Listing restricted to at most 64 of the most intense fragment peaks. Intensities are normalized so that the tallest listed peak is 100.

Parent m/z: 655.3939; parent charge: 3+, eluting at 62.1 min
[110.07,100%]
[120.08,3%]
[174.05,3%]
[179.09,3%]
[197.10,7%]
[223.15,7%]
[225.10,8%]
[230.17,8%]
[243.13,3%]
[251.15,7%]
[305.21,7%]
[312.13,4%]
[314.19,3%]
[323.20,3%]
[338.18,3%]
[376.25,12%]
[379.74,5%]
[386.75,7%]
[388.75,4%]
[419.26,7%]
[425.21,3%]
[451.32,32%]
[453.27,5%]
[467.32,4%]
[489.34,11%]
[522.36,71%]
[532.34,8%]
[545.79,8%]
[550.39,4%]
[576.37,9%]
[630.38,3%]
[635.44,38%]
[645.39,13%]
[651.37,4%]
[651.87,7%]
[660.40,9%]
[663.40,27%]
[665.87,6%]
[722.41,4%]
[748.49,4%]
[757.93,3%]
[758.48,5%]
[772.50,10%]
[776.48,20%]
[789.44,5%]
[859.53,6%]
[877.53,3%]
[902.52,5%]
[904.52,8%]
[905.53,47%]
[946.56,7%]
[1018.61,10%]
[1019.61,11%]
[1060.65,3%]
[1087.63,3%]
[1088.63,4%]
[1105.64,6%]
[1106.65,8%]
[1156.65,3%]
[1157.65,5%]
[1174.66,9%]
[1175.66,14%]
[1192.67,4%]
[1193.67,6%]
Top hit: (+304.21)-ALSSLELSSHLAK(+304.21) (99%)
Precursor error: -0.0 ppm
Matched intensity: 77%
Cleavages seen: 12 of 12
Stretches of unproven order: none
Peaks accounted for: imm(H) (110.07) | internal SH-CO (197.10) | internal HL-CO (223.15) | internal SH (225.10) | internal LE (243.13) | internal HL (251.15) | tag ion (305.21) | internal SSH (312.13) | internal SHL (338.18) | b1 (376.25) | y4^2 (386.75) | internal LSSH (425.21) | y1 (451.32) | b2 (489.34) | y2 (522.36) | b3 (576.37) | y3 (635.44) | b4-H2O (645.39) | b4 (663.40) | a5 (748.49) | b5-H2O (758.48) | y4 (772.50) | b5 (776.48) | y5 (859.53) | a6 (877.53) | b6 (905.53) | y6 (946.56) | b7 (1018.61) | b7 isotope (1019.61) | b8-H2O (1087.63) | b8-H2O isotope (1088.63) | b8 (1105.64) | b8 isotope (1106.65) | b9-H2O (1174.66) | b9 (1192.67)

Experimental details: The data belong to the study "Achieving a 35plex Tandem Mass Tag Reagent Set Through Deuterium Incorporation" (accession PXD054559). Taxonomy: Homo sapiens. Sample conditions: material: cells. The proteins were cleaved with trypsin. Fragmented using HCD.